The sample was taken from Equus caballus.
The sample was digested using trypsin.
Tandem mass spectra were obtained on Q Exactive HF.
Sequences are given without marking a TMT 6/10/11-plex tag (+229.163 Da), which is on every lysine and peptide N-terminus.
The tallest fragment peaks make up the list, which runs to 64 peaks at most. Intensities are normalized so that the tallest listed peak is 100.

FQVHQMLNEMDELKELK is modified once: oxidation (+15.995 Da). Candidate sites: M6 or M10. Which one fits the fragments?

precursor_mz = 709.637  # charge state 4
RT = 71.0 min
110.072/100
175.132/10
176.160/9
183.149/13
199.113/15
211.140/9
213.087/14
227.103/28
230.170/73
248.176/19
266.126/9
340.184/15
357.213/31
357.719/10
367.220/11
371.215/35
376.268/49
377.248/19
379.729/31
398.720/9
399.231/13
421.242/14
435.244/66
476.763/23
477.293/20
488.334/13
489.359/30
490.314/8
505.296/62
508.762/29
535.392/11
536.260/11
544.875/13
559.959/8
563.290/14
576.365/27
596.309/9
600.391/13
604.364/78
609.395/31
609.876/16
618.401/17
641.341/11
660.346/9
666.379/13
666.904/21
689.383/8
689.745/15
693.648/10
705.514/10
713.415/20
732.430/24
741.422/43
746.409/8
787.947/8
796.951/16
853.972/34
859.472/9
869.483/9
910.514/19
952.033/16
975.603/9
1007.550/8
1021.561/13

Modified at M6: FQVHQM(ox)LNEMDELKELK. Ion evidence (b6^2 at 508.762, y8^2 at 732.430 and y10^2 at 853.972) fits M6, not M10.

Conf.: 99%
What each peak is:
  110.072 H immonium
  230.170 tag ion
  266.126 internal HQ
  371.215 b4^2
  435.244 b5^2
  488.334 y4^2
  489.359 y2
  505.296 b2
  508.762 b6^2
  544.875 y5^2
  576.365 a3
  600.391 y3-H2O
  604.364 b3
  609.395 y6^2
  618.401 y3
  666.904 y7^2
  732.430 y8^2
  741.422 b4
  787.947 y9-H2O^2
  796.951 y9^2
  853.972 y10^2
  869.483 b5
  910.514 y11^2